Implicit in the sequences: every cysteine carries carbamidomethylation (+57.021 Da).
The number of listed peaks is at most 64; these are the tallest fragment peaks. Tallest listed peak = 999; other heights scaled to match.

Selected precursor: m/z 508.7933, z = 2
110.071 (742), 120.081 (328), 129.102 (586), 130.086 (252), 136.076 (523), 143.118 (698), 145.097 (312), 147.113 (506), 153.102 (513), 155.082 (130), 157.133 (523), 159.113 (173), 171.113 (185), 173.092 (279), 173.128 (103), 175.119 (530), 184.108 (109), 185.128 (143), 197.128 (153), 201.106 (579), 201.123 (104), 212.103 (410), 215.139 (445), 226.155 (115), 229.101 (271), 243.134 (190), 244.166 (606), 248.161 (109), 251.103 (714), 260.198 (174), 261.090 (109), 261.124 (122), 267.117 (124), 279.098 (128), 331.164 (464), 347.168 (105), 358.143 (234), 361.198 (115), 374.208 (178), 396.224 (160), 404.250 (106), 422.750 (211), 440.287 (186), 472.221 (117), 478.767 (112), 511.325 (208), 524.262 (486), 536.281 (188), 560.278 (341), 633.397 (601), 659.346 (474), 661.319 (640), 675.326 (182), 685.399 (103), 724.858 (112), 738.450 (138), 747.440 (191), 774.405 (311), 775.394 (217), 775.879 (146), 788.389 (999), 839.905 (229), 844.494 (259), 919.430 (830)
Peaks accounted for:
y5 633.397
y1-H2O 129.102
Imm-Y 136.076
y1 147.113
a2 145.097
b2 173.092
y7 844.494
y1-NH3 130.086
y7²⁺ 422.750
y6 747.440
y2 260.198
b2-H2O 155.082
Candidate: ATPNPYILK [99%]
Elemental formula: C48H77N11O13
Explained intensity: 20%
Backbone bonds with an ion: 5 of 8
Organism: Dehalobacter restrictus
Order not shown by the fragments: A1-T2, P5-I7

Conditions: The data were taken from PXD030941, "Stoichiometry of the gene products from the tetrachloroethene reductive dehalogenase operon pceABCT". The sample originates from Dehalobacter restrictus. The digest was prepared with trypsin. Fragmentation was carried out by HCD, with Orbitrap Exploris 480 as the instrument.